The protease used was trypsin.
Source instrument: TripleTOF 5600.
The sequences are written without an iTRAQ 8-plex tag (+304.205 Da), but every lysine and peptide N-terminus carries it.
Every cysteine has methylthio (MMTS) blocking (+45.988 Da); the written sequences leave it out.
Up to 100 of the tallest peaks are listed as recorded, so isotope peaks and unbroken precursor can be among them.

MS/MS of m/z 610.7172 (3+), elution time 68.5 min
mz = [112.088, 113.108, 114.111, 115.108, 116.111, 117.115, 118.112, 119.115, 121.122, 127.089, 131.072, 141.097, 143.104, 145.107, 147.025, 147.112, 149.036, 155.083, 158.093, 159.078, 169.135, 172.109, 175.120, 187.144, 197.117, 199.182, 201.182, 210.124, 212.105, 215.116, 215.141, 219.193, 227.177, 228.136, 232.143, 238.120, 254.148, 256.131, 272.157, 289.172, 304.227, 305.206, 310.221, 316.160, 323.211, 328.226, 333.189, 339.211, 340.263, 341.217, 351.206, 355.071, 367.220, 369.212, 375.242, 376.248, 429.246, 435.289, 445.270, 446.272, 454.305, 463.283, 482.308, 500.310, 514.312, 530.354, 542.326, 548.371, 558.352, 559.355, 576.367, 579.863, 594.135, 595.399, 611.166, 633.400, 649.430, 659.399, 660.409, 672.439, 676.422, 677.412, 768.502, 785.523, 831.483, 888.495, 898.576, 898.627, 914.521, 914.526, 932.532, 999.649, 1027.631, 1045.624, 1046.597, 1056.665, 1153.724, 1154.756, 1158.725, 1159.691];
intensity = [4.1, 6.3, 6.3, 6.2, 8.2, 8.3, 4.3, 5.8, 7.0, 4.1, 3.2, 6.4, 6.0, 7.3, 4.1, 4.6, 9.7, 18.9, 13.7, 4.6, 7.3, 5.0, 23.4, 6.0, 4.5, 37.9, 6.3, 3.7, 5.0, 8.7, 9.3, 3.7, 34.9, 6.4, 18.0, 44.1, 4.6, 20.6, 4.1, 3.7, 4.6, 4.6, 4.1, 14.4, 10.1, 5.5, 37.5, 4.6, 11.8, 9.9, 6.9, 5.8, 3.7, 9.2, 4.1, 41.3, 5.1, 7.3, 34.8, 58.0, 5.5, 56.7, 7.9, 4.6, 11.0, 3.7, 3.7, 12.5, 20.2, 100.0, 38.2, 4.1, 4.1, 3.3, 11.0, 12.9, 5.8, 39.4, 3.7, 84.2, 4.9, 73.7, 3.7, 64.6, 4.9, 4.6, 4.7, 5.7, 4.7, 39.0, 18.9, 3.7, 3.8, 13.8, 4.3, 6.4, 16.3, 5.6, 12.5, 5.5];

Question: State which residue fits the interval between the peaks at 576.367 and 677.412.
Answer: Subtraction gives 101.045, which matches the residue mass of threonine (T) (101.048).

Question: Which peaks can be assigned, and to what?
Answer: y1 at 175.120 | y2 at 232.143 | y3 at 333.189 | y4 at 446.272 | y5 at 559.355 | y6 at 672.439 | y7 at 785.523 | y9 at 999.649 | y10 at 1056.665 | y11 at 1153.724 | b1 at 376.248 | b2 at 463.283 | b3 at 576.367 | b4 at 677.412 | b6 at 831.483 | b7 at 932.532 | b8 at 1045.624 | b9 at 1158.725 | y1-NH3 at 158.093 | y2-NH3 at 215.116 | y3-NH3 at 316.160 | y4-NH3 at 429.246 | y5-NH3 at 542.326 | y7-NH3 at 768.502 | b2-H2O at 445.270 | b3-H2O at 558.352 | b4-H2O at 659.399 | b7-H2O at 914.526 | a2 at 435.289 | a3 at 548.371 | int(PG) at 155.083 | int(GT) at 159.078 | int(IL-CO) at 199.182 | int(IL) at 227.177 | int(TPG-H2O) at 238.120 | int(TPG) at 256.131 | int(ITPG) at 369.212 | imm(R-NH3) at 112.088 | reporter ion at 113.108 | reporter ion at 114.111 | reporter ion at 115.108 | reporter ion at 116.111 | reporter ion at 117.115 | reporter ion at 118.112 | reporter ion at 119.115 | reporter ion at 121.122

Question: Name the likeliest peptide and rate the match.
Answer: ASITPGTILIILTGR
Est. probability: 0.99

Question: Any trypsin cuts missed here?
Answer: No missed sites.

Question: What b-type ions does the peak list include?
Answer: b1, b2, b3, b4, b6, b7, b8 and b9.

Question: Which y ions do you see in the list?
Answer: y1, y2, y3, y4, y5, y6, y7, y9, y10 and y11.

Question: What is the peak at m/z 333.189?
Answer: mz=333.189; ion=y3; description=the last 3 residues (TGR), charge 1+